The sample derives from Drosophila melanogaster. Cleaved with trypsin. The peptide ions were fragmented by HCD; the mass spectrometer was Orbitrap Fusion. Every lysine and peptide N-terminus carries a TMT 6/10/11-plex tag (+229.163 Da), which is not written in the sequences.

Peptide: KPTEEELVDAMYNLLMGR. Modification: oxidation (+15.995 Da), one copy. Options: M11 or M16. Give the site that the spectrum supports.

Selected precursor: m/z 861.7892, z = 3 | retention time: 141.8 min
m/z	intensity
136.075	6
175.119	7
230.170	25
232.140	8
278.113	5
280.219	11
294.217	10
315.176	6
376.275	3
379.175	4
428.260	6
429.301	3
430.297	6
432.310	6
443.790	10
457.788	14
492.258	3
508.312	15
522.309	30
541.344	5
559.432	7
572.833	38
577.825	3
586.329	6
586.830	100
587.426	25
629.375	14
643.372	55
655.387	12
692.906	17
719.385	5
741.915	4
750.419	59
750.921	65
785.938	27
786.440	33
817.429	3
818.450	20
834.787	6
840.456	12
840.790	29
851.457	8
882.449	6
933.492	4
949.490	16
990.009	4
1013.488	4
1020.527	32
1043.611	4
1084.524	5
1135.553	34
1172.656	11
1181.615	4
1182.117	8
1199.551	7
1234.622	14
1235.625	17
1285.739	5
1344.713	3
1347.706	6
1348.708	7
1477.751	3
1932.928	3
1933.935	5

Supporting ion data: y6+ at 719.385, b11++ at 851.457 and y7+ at 882.449. Fit: M16, not M11. Answer: M16 (KPTEEELVDAMYNLLM(+15.99)GR).

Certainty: confident, 99%
Matched peaks:
b6++ 586.830
b9++ M+1 750.921
b9++ 750.419
b7++ 643.372
y10-CH4SO+ 1135.553
b10++ M+1 786.440
y9-CH4SO+ 1020.527
b5++ 522.309
precursor-CH4SO+++ M+1 840.790
b10++ 785.938
b1+ 587.426
whole tag 230.170
y7-CH4SO+ 818.450
y11-CH4SO+ M+1 1235.625
b8++ 692.906
y8-CH4SO+ 949.490
y11-CH4SO+ 1234.622
b4++ 457.788
y6-CH4SO+ 655.387
precursor-CH4SO+++ 840.456
b6+ 1172.656
b1++ 294.217
y2+ 232.140
b11++ 851.457
y1+ 175.119
a1+ 559.432
y10+ 1199.551
y12-CH4SO+ M+1 1348.708
y12-CH4SO+ 1347.706
y7+ 882.449
y3-CH4SO+ 315.176
immonium Y 136.075
y4-CH4SO+ 428.260
y17-CH4SO+ M+1 1933.935
y6+ 719.385
y9+ 1084.524
b7+ 1285.739
YN internal 278.113
y5-CH4SO+ 541.344
b5+ 1043.611
b13++ 990.009
y8+ 1013.488
y3+ 379.175
y17-CH4SO+ 1932.928
y4+ 492.258
b6-H2O++ 577.825